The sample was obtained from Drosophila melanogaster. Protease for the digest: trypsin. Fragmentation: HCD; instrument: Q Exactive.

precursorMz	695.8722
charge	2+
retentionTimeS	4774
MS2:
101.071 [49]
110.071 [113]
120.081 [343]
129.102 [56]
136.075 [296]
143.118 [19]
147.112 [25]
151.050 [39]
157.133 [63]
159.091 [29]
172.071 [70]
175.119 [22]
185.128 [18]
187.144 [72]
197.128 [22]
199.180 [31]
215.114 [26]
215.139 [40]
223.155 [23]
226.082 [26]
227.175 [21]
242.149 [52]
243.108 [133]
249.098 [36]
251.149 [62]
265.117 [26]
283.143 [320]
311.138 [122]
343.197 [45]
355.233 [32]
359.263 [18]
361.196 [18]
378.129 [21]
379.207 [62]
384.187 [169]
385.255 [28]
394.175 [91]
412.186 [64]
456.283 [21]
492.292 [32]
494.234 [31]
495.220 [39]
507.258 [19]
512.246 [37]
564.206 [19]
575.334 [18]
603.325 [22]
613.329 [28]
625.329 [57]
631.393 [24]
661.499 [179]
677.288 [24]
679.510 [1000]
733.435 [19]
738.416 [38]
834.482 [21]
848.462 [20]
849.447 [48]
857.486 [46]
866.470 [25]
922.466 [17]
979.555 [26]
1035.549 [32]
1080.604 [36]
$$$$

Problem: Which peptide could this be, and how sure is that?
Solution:
1. NGAIIDDFWLVK (prob. 0.99)

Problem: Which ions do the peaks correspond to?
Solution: 147.112 y(1)+ +K; 359.263 y(3)+ +LV; 922.466 y(7)+; 1035.549 y(8)+ +I; 172.071 b(2)+ +NG; 243.108 b(3)+ +A; 129.102 y(1)-H2O+; 226.082 b(3)-NH3+; 215.114 a(3)+; 120.081 Imm-F; 159.091 Imm-W

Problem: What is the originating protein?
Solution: Purple acid phosphatase (Dmel\CG1637, X2JB52), residues 440 to 451.